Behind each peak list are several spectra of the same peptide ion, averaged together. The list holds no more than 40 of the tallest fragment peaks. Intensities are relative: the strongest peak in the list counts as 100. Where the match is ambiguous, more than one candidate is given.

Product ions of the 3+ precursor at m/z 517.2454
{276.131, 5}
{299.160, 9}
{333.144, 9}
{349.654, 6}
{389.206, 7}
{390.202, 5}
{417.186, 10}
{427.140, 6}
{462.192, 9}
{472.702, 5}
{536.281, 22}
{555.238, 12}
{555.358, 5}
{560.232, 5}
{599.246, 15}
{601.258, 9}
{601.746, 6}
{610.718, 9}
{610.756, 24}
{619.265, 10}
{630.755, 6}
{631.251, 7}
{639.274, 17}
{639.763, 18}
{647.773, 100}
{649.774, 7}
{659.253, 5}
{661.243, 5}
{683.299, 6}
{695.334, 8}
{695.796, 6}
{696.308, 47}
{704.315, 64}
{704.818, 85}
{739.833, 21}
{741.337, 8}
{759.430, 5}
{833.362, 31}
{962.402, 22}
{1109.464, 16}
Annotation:
y10++: 647.77
y11++ iso1: 704.82
y11++: 704.32
y5: 696.31
y6: 833.36
y9-NH3++: 610.76
y7: 962.40
y4: 536.28
y12++: 739.83
y10-NH3++: 639.27
y8: 1109.46
y8++: 555.24
y6++: 417.19
y9++: 619.27
internal GQFE: 462.19
y3: 389.21
internal EHC[Carbamidomethyl]: 427.14
y11-NH3++: 695.80
internal QF: 276.13
y7-H2O++: 472.70
Suggested sequence: AALGQFEHC[Carbamidomethyl]FVDR - 0.99
PTMs: carbamidomethylation on C9

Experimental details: Taxonomy: Zea mays. Precursor fragmentation: CID.